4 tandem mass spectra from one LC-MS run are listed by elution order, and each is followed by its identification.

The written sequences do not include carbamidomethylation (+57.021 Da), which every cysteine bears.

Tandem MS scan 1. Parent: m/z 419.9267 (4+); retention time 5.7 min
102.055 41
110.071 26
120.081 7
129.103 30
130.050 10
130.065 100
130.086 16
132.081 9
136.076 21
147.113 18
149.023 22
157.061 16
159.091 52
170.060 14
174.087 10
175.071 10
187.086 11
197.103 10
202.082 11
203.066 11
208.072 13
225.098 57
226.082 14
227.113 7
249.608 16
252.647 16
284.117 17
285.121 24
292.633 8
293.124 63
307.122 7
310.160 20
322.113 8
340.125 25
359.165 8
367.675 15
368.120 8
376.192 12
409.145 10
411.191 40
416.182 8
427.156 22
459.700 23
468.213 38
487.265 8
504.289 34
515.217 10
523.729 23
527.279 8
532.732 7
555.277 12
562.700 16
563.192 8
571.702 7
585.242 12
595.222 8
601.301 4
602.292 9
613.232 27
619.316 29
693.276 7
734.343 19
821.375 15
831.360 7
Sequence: SHN(deam)SWENSDDSRNK (99%)
Monoisotopic mass: 1675.6823 Da
Protein: Echinoderm microtubule-associated protein-like 4 (EML4, Q9HC35)
Location: 181-194
Observed mass: 1675.678 Da
Order not fixed by the main ion series: S1-H2, S11-N13
Peak annotations:
147.113 → y1
504.289 → y4
252.647 → y4²⁺
619.316 → y5
310.160 → y5²⁺
734.343 → y6
367.675 → y6²⁺
821.375 → y7
411.191 → y7²⁺
468.213 → y8²⁺
532.732 → y9²⁺
225.098 → b2
340.125 → b3
427.156 → b4
613.232 → b5
307.122 → b5²⁺
129.103 → y1-H2O
130.086 → y1-NH3
487.265 → y4-NH3
601.301 → y5-H2O
602.292 → y5-NH3
359.165 → y6-NH3²⁺
459.700 → y8-NH3²⁺
523.729 → y9-H2O²⁺
322.113 → b3-H2O
409.145 → b4-H2O
595.222 → b5-H2O
197.103 → a2
585.242 → a5
174.087 → internal NS-CO
175.071 → internal N(deam)S-CO
202.082 → internal NS
203.066 → internal N(deam)S
102.055 → Imm-E
110.071 → Imm-H
159.091 → Imm-W

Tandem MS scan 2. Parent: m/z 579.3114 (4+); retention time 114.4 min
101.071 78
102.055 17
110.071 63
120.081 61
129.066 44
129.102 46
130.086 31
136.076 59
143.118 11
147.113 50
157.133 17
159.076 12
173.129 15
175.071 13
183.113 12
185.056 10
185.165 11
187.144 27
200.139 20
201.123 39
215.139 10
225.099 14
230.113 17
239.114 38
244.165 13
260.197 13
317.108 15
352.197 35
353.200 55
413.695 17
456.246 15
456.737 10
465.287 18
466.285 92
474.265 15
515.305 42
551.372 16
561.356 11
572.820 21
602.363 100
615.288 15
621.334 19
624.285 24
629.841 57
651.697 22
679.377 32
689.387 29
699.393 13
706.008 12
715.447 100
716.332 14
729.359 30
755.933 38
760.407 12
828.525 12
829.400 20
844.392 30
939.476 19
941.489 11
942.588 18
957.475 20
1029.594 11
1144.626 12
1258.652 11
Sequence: GATLSHYNIVNN(deam)SNILGERLK (98%)
Monoisotopic mass: 2313.2077 Da
Protein: Medium-chain acyl-CoA ligase ACSF2, mitochondrial (ACSF2, Q96CM8)
Location: 272-292
Observed mass: 2313.216 Da
Order not fixed by the main ion series: G1-A2, L4-N8, S13-N14, G17-R19
Peak annotations:
147.113 → y1
260.197 → y2
602.363 → y5
715.447 → y6
828.525 → y7
1029.594 → y9
515.305 → y9²⁺
1144.626 → y10
572.820 → y10²⁺
629.841 → y11²⁺
679.377 → y12²⁺
129.066 → b2
230.113 → b3
844.392 → b8
957.475 → b9
129.102 → y1-H2O
130.086 → y1-NH3
200.139 → y3-NH3²⁺
621.334 → y11-NH3²⁺
413.695 → b8-H2O²⁺
939.476 → b9-H2O
101.071 → a2
173.129 → internal LS-CO
183.113 → internal LS-H2O
187.144 → internal TL-CO
201.123 → internal LS
215.139 → internal TL
225.099 → internal SH
317.108 → internal NN(deam)S
102.055 → Imm-E
110.071 → Imm-H
136.076 → Imm-Y

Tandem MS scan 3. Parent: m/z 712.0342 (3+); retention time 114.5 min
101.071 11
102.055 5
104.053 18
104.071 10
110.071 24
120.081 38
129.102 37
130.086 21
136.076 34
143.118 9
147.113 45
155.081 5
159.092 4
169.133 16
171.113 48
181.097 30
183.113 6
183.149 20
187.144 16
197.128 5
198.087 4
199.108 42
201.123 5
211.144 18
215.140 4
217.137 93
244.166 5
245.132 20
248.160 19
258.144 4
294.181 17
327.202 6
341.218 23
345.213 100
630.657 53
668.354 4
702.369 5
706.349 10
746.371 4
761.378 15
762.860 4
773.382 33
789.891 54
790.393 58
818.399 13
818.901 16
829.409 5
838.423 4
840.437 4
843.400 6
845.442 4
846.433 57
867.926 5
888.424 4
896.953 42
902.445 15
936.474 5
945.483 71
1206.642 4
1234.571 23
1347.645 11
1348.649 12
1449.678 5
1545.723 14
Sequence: MLPTLGGEEGVSRIYADPTK (99%)
Monoisotopic mass: 2133.0776 Da
Protein: General transcription factor 3C polypeptide 5 (GTF3C5, Q9Y5Q8)
Location: 39-58
Observed mass: 2133.081 Da
Order not fixed by the main ion series: M1-L2, G7-E8, G10-D17
Peak annotations:
147.113 → y1
248.160 → y2
345.213 → y3
1206.642 → y11
668.354 → y12²⁺
761.378 → y14²⁺
789.891 → y15²⁺
846.433 → y16²⁺
896.953 → y17²⁺
945.483 → y18²⁺
630.657 → y18³⁺
245.132 → b2
129.102 → y1-H2O
130.086 → y1-NH3
327.202 → y3-H2O
790.393 → y7-NH3
936.474 → y18-H2O²⁺
829.409 → b16-NH3²⁺
217.137 → a2
143.118 → internal LG-CO
171.113 → internal LG
181.097 → internal PT-H2O
183.149 → internal LP-CO
187.144 → internal TL-CO
197.128 → internal TL-H2O
199.108 → internal PT
211.144 → internal LP
215.140 → internal TL
102.055 → Imm-E
104.053 → Imm-M
136.076 → Imm-Y

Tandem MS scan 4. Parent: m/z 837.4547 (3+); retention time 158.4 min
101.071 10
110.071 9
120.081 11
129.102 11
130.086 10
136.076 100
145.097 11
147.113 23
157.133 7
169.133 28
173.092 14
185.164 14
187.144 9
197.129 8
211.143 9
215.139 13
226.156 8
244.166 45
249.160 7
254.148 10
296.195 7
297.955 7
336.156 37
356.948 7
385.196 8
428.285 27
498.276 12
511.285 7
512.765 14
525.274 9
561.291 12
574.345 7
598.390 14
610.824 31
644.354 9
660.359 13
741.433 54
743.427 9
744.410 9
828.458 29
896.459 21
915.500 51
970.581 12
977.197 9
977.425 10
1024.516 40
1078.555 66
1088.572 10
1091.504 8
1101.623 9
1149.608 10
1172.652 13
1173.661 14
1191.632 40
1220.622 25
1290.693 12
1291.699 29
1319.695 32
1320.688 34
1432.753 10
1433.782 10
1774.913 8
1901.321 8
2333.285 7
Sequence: TAYLQYRQPVVIYSSPGVMLPK (99%)
Monoisotopic mass: 2509.3403 Da
Protein: Carnitine O-acetyltransferase (CRAT, P43155)
Location: 105-126
Observed mass: 2509.342 Da
Order not fixed by the main ion series: T1-A2, L4-R7, P16-L20
Peak annotations:
147.113 → y1
244.166 → y2
741.433 → y7
828.458 → y8
915.500 → y9
1078.555 → y10
1191.632 → y11
1290.693 → y12
173.092 → b2
336.156 → b3
896.459 → b7
1024.516 → b8
512.765 → b8²⁺
561.291 → b9²⁺
1220.622 → b10
610.824 → b10²⁺
1319.695 → b11
660.359 → b11²⁺
129.102 → y1-H2O
130.086 → y1-NH3
226.156 → y2-H2O
145.097 → a2
169.133 → internal PV-CO
197.129 → internal PV
211.143 → internal LP
254.148 → internal PGV
296.195 → internal PVV
498.276 → internal PGVML
101.071 → Imm-Q
136.076 → Imm-Y
1320.688 → b11 M+1

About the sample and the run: The sample was obtained from Homo sapiens. Recorded for this sample: method: Q Exactive, LC-MS/MS. Proteolysis: trypsin. Peptide fragmentation: HCD.